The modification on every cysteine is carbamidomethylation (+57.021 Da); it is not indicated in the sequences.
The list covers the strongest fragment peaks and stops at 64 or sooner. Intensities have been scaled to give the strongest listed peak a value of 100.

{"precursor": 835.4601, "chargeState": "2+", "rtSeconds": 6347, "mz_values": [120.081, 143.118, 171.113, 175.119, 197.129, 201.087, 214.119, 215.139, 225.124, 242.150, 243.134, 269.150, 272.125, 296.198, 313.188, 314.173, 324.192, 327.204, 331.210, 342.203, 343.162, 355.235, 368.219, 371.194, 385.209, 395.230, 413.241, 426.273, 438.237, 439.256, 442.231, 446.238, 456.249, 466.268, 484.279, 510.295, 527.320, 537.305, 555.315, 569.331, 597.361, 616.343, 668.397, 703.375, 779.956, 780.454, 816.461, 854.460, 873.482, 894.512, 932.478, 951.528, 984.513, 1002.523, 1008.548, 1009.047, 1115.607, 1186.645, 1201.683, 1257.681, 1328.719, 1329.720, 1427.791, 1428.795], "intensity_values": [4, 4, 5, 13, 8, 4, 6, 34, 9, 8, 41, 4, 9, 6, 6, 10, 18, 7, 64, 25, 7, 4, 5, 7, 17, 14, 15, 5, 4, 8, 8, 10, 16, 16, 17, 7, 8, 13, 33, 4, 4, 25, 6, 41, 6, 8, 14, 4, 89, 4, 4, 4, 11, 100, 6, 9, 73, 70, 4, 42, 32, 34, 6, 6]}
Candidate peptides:
1. ELVAAAIEGLSGIDGVR - 0.99
Modifications: none
Chemical formula: C72H124N20O25
Share of listed intensity explained: 88%
From protein: Probable cysteine desulfurase (csd, P9WQ69)
Protein positions: 314-330
Labelled peaks:
m/z 143.118: VA-CO internal
m/z 171.113: VA internal
m/z 175.119: y1
m/z 214.119: AAA internal
m/z 215.139: a2
m/z 225.124: b2-H2O
m/z 242.150: VAA internal
m/z 243.134: b2
m/z 272.125: DGV internal
m/z 313.188: VAAA internal
m/z 314.173: AIE internal
m/z 324.192: b3-H2O
m/z 327.204: AAAI internal
m/z 331.210: y3
m/z 342.203: b3
m/z 343.162: GIDG internal
m/z 355.235: LVAA internal
m/z 371.194: AIEG internal
m/z 385.209: AAIE internal
m/z 395.230: b4-H2O
m/z 413.241: b4
m/z 446.238: y4
m/z 466.268: b5-H2O
m/z 484.279: b5
m/z 527.320: a6
m/z 537.305: b6-H2O
m/z 555.315: b6
m/z 616.343: y6
m/z 668.397: b7
m/z 703.375: y7
m/z 816.461: y8
m/z 854.460: b9
m/z 873.482: y9
m/z 984.513: y10-H2O
m/z 1002.523: y10
m/z 1115.607: y11
m/z 1186.645: y12
m/z 1257.681: y13
m/z 1328.719: y14
m/z 1329.720: y14 M+1
m/z 1427.791: y15
m/z 1428.795: y15 M+1

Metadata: organism=Mycobacterium tuberculosis H37Rv. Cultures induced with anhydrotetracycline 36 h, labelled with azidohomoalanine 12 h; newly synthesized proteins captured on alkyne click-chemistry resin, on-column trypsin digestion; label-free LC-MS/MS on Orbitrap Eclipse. The proteins were cleaved with trypsin. Note that the instrument was Orbitrap Eclipse.